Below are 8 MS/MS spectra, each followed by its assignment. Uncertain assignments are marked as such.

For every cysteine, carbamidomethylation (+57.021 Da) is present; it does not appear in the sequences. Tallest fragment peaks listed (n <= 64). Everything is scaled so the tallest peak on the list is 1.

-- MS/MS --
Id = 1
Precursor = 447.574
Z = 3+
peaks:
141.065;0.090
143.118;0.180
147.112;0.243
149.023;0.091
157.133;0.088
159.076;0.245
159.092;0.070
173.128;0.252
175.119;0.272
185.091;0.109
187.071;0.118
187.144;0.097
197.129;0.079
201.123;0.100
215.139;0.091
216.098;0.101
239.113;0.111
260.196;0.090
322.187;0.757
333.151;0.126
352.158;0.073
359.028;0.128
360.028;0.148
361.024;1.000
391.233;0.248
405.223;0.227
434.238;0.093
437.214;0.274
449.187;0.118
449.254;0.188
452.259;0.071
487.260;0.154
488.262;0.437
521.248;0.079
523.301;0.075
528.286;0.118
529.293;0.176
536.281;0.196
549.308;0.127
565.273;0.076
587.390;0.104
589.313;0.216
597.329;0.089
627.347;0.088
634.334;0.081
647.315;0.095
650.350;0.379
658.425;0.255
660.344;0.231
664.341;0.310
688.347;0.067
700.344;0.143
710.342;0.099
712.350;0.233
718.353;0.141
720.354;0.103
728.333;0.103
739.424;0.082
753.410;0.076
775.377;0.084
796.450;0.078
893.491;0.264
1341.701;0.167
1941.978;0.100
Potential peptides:
- KVHSPQQVDFR (confidence 0.90)
Calculated monoisotopic mass: 1339.6997 Da; Bonds covered: 7 of 10; Residues whose order the peaks leave open: K1-S4
Ions assigned:
- 175.119: y1
- 322.187: y2
- 437.214: y3
- 452.259: b4
- 536.281: y4
- 549.308: b5
- 647.315: y5-NH3
- 660.344: b6-NH3
- 664.341: y5
- 775.377: y6-NH3

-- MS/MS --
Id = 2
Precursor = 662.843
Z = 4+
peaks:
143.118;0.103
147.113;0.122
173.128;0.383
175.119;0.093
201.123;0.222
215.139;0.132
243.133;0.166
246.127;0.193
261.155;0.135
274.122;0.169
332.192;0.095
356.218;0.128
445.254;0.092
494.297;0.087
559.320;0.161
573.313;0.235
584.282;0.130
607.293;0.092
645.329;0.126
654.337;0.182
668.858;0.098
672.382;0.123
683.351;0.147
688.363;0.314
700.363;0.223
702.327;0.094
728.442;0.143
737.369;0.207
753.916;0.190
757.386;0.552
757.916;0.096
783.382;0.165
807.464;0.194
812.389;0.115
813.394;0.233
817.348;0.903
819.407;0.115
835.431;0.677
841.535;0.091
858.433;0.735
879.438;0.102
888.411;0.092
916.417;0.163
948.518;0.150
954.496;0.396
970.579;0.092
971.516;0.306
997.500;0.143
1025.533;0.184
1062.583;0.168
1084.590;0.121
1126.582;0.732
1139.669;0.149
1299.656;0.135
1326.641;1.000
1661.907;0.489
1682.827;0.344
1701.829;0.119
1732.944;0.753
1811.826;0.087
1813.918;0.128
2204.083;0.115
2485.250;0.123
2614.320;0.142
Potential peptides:
- CLKDGAGDVAFVK(me)HSTIFENLANK (confidence 0.80)
Ions assigned:
- 147.113: y1
- 246.127: a2
- 261.155: y2
- 274.122: b2
- 332.192: y3
- 559.320: y5
- 654.337: b18^3
- 688.363: y6
- 702.327: b7
- 757.916: y13^2
- 817.348: b8
- 835.431: y7
- 916.417: b9
- 948.518: y8
- 1661.907: y14
- 1682.827: b16-H2O
- 1732.944: y15
- 1813.918: b17
- 2204.083: b20

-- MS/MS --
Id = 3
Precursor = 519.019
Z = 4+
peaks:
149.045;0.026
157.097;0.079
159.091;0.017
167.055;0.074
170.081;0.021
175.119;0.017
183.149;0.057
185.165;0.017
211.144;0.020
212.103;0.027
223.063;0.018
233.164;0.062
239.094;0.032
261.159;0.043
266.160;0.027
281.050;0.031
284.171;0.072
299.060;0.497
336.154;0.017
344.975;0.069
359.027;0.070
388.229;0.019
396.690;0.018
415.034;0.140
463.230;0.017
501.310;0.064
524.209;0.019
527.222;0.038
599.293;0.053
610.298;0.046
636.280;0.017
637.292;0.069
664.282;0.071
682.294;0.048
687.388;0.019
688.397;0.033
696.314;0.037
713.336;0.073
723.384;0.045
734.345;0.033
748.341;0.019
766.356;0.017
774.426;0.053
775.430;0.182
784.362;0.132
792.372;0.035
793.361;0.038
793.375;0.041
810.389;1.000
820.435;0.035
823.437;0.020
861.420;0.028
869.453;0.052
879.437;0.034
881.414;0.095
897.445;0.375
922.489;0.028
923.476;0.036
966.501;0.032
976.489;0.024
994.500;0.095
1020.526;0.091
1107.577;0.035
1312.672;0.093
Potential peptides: no peptide assigned

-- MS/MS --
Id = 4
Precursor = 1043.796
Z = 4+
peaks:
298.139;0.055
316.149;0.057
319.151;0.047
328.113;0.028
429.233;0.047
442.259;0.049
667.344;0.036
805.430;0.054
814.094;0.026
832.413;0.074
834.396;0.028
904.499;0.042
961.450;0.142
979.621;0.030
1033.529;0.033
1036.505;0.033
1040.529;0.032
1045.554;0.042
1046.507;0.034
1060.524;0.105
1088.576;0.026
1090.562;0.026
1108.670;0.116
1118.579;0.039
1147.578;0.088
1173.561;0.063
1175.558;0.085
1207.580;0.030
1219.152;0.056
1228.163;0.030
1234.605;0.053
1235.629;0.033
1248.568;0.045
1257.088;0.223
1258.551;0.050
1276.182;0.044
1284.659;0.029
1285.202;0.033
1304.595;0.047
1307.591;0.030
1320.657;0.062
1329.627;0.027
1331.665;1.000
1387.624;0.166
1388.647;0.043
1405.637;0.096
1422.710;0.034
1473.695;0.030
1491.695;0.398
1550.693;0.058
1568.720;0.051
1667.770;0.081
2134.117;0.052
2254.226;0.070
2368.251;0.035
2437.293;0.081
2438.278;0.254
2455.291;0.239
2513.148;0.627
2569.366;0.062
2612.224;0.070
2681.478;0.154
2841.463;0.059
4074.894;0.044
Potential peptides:
- DTVIKPLLVEPEGLEK(me)ETTFNSLLCPSGGEVSEELSLK (confidence 0.25)
- DTVIKPLLVEPE(me)GLEKETTFNSLLCPSGGEVSEELSLK (confidence 0.05)
- DTVIKPLLVEPEGLE(me)KETTFNSLLCPSGGEVSEELSLK (confidence 0.05)
- DTVIKPLLVEPEGLEKE(me)TTFNSLLCPSGGEVSEELSLK (confidence 0.05)
Ions assigned (first sequence):
- 298.139: b3-H2O
- 316.149: b3
- 429.233: b4
- 805.430: y7
- 904.499: y8
- 979.621: b9
- 1033.529: y9
- 1045.554: b19-NH3^2
- 1090.562: y10
- 1108.670: b10
- 1147.578: y11
- 1219.152: b22-H2O^2
- 1228.163: b22^2
- 1234.605: y12
- 1276.182: b23-NH3^2
- 1331.665: y13
- 1473.695: y14-H2O
- 1491.695: y14
- 2254.226: b20
- 2368.251: b21
- 2437.293: b22-H2O
- 2438.278: b22-NH3
- 2455.291: b22
- 2681.478: b24
- 2841.463: b25

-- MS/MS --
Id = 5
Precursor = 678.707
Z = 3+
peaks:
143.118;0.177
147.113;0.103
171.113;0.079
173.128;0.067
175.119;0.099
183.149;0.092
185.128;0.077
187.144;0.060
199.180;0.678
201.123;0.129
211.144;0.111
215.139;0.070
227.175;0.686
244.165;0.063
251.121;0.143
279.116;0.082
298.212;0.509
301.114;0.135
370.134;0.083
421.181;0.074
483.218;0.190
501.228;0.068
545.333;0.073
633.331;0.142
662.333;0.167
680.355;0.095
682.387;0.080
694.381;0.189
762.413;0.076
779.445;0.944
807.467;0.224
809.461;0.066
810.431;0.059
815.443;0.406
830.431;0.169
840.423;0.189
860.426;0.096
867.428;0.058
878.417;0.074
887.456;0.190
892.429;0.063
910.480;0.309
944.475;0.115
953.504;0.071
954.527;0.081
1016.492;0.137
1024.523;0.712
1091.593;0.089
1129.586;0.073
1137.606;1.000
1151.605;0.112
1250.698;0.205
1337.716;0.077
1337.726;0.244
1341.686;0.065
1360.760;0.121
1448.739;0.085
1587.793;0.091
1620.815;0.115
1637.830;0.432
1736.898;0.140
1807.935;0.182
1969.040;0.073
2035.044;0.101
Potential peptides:
- ILAVN(deam)GQSIINMPHADIVK (confidence 0.95)
Calculated monoisotopic mass: 2033.0979 Da; Bonds covered: 12 of 18; Residues whose order the peaks leave open: N5-Q7, A15-V18
Ions assigned:
- 143.118: AV-CO internal
- 147.113: y1
- 171.113: AV internal
- 173.128: SI-CO internal
- 185.128: LA internal
- 199.180: a2
- 201.123: SI internal
- 227.175: b2
- 298.212: b3
- 301.114: N(deam)GQ internal
- 421.181: PHAD internal
- 545.333: y5
- 633.331: PHADIV internal
- 680.355: b7-NH3
- 682.387: y6
- 762.413: y7-NH3
- 779.445: y7
- 910.480: y8
- 1024.523: y9
- 1137.606: y10
- 1250.698: y11
- 1337.726: y12
- 1620.815: y15-NH3
- 1637.830: y15
- 1736.898: y16
- 1807.935: y17

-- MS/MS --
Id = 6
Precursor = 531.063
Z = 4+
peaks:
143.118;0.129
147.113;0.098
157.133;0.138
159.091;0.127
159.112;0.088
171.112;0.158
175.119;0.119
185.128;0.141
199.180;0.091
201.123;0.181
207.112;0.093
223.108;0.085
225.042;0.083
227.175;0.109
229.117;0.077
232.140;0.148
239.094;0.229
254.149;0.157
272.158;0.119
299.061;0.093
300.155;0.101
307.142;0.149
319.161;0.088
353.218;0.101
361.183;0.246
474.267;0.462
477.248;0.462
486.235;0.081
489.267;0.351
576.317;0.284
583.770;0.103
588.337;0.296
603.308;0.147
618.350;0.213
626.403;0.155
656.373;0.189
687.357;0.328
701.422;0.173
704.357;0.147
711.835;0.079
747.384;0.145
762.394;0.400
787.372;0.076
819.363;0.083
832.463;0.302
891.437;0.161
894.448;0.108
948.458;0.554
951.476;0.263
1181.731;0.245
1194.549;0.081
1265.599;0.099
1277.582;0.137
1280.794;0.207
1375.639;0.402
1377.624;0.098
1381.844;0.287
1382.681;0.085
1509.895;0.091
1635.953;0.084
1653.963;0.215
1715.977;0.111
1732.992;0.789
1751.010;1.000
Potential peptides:
- LASVPGSQTVVVK(me)EITIHTK (confidence 0.25)
- LASVPGSQTVVVKE(me)ITIHTK (confidence 0.05)
Ions assigned (first sequence):
- 147.113: y1
- 157.133: a2
- 185.128: b2
- 254.149: b3-H2O
- 272.158: b3
- 353.218: b4-H2O
- 1181.731: y10
- 1280.794: y11
- 1381.844: y12
- 1509.895: y13
- 1635.953: y15-H2O
- 1653.963: y15
- 1732.992: y16-H2O
- 1751.010: y16

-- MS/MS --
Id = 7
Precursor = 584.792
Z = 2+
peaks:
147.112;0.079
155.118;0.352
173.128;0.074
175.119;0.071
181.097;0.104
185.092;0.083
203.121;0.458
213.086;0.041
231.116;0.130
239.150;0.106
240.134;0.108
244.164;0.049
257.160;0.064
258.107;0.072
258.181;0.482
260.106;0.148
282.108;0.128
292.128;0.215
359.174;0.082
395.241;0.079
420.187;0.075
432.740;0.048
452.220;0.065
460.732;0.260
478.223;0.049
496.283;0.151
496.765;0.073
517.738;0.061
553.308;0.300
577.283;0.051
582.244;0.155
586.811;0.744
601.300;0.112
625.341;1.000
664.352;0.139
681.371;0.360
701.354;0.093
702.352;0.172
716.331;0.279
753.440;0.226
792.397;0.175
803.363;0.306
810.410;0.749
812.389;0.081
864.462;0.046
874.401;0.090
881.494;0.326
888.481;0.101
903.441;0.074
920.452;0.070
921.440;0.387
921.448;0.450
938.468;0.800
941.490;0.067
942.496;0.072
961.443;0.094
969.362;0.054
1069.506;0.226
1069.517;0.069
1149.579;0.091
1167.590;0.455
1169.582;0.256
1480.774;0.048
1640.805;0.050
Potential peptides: none found

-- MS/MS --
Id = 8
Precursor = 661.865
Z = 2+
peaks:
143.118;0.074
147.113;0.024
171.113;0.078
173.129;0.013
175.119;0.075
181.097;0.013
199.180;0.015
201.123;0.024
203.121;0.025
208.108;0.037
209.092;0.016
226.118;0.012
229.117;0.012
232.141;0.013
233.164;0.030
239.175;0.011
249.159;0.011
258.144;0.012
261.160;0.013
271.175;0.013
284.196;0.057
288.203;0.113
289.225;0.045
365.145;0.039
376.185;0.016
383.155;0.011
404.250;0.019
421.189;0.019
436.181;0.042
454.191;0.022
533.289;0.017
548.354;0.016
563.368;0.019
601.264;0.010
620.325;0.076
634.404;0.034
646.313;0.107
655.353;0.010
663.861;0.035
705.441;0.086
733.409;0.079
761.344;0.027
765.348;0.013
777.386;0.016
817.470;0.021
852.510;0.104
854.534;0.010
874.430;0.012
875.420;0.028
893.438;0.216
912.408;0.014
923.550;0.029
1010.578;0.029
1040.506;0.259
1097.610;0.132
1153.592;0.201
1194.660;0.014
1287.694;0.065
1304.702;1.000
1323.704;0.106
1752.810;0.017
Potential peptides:
- QPSSAFAAFVK(me)R (confidence 0.85)
Calculated monoisotopic mass: 1321.7143 Da; Bonds covered: 9 of 11; Residues whose order the peaks leave open: F9-K11
Ions assigned:
- 175.119: y1
- 208.108: b2-H2O
- 209.092: b2-NH3
- 226.118: b2
- 383.155: b4-NH3
- 454.191: b5-NH3
- 563.368: y4
- 601.264: b6-NH3
- 634.404: y5
- 705.441: y6
- 852.510: y7
- 923.550: y8
- 1010.578: y9
- 1097.610: y10
- 1194.660: y11

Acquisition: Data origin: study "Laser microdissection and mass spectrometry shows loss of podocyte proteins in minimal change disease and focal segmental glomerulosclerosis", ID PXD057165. This one is from Homo sapiens. Observational proteomic study comparing podocyte proteins in laser-microdissected glomeruli from kidney biopsies of adults with minimal change disease and primary focal segmental glomerulosclerosis against membranous nephropathy (proteinuric control) and time-zero kidney transplant biopsies (nonproteinuric control). Each case was processed and analysed separately by label-free LC-MS/MS. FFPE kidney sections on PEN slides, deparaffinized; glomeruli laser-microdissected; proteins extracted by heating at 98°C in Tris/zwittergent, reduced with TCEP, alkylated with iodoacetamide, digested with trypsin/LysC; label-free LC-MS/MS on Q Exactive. Peptides were produced with trypsin as the protease. Instrument | Q Exactive.